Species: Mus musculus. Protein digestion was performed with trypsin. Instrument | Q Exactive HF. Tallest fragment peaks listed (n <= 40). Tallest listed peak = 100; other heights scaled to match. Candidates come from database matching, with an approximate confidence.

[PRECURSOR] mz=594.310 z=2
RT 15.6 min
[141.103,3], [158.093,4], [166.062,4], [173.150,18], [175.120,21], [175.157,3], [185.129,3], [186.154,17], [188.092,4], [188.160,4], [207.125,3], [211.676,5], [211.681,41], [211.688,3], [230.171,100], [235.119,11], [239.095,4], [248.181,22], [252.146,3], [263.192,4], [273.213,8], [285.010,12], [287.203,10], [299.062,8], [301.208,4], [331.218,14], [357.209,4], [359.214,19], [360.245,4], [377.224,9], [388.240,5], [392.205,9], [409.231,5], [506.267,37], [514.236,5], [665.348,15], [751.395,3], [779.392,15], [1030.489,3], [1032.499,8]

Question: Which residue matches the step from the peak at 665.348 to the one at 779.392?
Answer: Gap 114.044: asparagine (N), residue mass 114.043.

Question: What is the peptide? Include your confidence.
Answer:
1) (tmt)-ASYNNPHR - 0.95

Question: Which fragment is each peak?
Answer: {"y1-NH3": 158.09, "y1": 175.12, "tag ion": 230.17, "a1": 273.21, "b1": 301.21, "a2": 360.25, "b2": 388.24, "y3-NH3": 392.21, "y3": 409.23, "b4": 665.35, "a5": 751.40, "b5": 779.39}

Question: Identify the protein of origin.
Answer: UV excision repair protein RAD23 homolog A (Rad23a, P54726), residues 186 to 193.

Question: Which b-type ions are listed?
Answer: b1, b2, b4 and b5.